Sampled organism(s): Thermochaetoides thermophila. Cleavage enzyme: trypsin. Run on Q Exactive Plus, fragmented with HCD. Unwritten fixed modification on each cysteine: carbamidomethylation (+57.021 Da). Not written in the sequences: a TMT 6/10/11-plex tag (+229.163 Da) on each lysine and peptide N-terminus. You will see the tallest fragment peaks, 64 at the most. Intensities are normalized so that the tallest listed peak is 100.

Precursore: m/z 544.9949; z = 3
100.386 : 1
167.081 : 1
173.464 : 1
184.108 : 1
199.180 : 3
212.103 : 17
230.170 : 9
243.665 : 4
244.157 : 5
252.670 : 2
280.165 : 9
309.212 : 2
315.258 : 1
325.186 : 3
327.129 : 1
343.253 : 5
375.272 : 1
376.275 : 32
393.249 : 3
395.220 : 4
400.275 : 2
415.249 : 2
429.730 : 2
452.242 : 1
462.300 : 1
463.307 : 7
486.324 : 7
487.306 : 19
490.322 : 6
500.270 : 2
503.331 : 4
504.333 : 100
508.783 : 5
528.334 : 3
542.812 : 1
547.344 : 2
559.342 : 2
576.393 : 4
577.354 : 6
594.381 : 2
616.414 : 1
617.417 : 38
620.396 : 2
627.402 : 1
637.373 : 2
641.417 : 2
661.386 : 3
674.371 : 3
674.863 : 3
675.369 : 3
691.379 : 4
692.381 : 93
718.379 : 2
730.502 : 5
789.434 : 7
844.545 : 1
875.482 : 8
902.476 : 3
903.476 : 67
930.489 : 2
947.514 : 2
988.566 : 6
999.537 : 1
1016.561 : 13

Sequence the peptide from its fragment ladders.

Neutral precursor mass: 1631.963 Da, from m/z 544.9949 at charge 3+.

y series (read from the C-terminus; start 19.018, water plus a proton):
y1 376.275: +357.257 = K(+229.16)
y2 504.333: +128.058 = Q
y3 617.417: +113.084 = L/I
y4 730.502: +113.085 = L/I
y5 844.545: +114.043 = N
From the last y ion to the whole peptide (MH+): 788.43 = unidentified residues

The b series is read from the N-terminus and starts from a proton (1.007):
b1 343.253: +342.246 = L/I with the terminal +229.16
b2 490.322: +147.069 = F
b3 577.354: +87.032 = S
b4 692.381: +115.027 = D
b5 789.434: +97.053 = P
b6 903.476: +114.042 = N
b7 1016.561: +113.085 = L/I
From the end of the b ladder to the whole peptide (MH+, less water): 598.40 = unidentified residues

Record: peptide LFSDPNLIQK, matched; mass 1631.965 Da, calculated. The steps do not tell L from I, so the letters chosen there are not shown by the ladders.

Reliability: 99%
Assignments:
- 504.333: y_2
- 692.381: b_4
- 903.476: b_6
- 617.417: y_3
- 376.275: y_1
- 487.306: y_2-NH3
- 212.103: PN internal
- 1016.561: b_7
- 230.170: tag ion
- 875.482: a_6
- 789.434: b_5
- 486.324: y_2-H2O
- 577.354: b_3
- 490.322: b_2
- 988.566: a_7
- 730.502: y_4
- 343.253: b_1
- 244.157: y_2-NH3 2+
- 674.371: b_4-H2O
- 325.186: PNL internal
- 559.342: b_3-H2O
- 309.212: y_3 2+
- 252.670: y_2 2+
- 315.258: a_1
- 327.129: DPN internal
- 844.545: y_5
- 999.537: b_7-NH3
- 184.108: PN-CO internal